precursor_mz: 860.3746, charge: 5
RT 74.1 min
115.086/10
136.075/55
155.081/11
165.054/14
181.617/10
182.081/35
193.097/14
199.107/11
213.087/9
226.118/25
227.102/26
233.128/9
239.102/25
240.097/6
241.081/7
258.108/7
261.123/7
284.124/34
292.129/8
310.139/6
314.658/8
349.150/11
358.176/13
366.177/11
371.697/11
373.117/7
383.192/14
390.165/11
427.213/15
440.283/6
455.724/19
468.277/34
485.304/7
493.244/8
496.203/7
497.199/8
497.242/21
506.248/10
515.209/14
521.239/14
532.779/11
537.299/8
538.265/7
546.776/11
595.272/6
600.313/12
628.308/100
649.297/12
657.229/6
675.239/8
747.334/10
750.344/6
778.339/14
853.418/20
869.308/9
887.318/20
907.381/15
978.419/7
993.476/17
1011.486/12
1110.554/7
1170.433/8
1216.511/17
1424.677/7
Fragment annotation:
* 182.081 = y1+
* 239.102 = y2+
* 310.139 = y3+
* 1216.511 = y10+
* 468.277 = b1+
* 628.308 = b2+
* 853.418 = b4+
* 1011.486 = b6+
* 1110.554 = b7+
* 1424.677 = b11+
* 292.129 = y3-H2O+
* 993.476 = b6-H2O+
* 440.283 = a1+
* 600.313 = a2+
* 226.118 = internal GAP
* 240.097 = internal EAG-H2O
* 258.108 = internal EAG
* 284.124 = internal PGE
* 358.176 = internal YPP
* 373.117 = internal DC[Carbamidomethyl]P
* 383.192 = internal PGEV
* 390.165 = internal PEY
* 496.203 = internal PDPGE
* 515.209 = internal PSGTGD
* 521.239 = internal YPPY
* 595.272 = internal PDPGEV
* 649.297 = internal PPYYQ
* 747.334 = internal PEYPPY
* 778.339 = internal PPYYQE
* 136.075 = immonium Y
Interpretation: [TMTpro]-YC[Carbamidomethyl]PQGTVADGAPSGTGDC[Carbamidomethyl]PDPGEVPEYPPYYQEEAGY, 90%
Share of listed intensity explained: 60% | Protein's organism: Homo sapiens | Stretches of unproven order: P3-Q4, G5-T6, A8-A11, P12-Y27, P28-E34

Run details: This sample is of Homo sapiens origin. Digested with trypsin. Mass spectrometer Orbitrap Eclipse, fragmentation HCD.